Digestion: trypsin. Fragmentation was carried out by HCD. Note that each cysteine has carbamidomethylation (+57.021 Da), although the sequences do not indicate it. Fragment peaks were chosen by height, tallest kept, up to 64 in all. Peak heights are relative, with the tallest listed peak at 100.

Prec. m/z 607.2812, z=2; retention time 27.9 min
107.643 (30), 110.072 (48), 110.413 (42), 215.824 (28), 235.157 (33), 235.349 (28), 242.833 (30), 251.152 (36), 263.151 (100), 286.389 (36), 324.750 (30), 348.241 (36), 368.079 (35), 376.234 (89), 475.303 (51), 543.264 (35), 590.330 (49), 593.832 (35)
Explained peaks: 590.33 = y5
Call: MSFEELMKQA (confidence 60%); else none of these (confidence 40%)
Observed mass: 1212.548 Da